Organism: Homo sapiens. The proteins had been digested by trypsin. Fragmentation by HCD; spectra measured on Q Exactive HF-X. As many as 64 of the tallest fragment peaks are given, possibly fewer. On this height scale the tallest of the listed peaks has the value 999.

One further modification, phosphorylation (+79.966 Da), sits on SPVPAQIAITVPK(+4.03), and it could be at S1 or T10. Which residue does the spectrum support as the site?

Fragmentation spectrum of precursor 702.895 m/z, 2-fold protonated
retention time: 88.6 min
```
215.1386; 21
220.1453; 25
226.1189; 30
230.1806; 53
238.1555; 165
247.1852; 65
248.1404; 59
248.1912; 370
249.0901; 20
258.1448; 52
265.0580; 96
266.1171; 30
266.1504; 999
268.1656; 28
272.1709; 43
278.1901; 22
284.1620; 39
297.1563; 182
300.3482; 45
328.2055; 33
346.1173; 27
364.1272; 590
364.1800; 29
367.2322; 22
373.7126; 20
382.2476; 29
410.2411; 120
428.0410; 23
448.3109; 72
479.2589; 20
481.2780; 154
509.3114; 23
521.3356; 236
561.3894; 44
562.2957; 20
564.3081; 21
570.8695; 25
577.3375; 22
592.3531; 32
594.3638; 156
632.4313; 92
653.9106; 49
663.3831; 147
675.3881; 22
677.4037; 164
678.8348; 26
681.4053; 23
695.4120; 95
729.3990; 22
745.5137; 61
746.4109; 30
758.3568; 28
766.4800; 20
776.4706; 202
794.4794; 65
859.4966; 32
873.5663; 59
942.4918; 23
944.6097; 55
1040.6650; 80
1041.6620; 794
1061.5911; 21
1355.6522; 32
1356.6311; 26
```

The observation of b3 at 364.1272, y10²⁺ at 521.3356 and y10 at 1041.6620 is consistent with S1 and inconsistent with T10. S1 is the site: S(+79.97)PVPAQIAITVPK(+4.03).

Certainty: secure
Fragment assignments: y2 248.1912 | y4 448.3109 | y5 561.3894 | y6 632.4313 | y7 745.5137 | y8 873.5663 | y9 944.6097 | y10 1041.6620 | y10²⁺ 521.3356 | y11²⁺ 570.8695 | b2 265.0580 | b3 364.1272 | y2-H2O 230.1806 | b3-H3PO4 266.1504 | b3-H2O 346.1173 | b6-H3PO4 562.2957 | b7-H3PO4 675.3881 | parent-H3PO4²⁺ 653.9106 | internal IT 215.1386 | internal VPA 268.1656 | internal PAQ 297.1563 | internal PAQI 410.2411 | internal PAQIA 481.2780 | internal PAQIAI 594.3638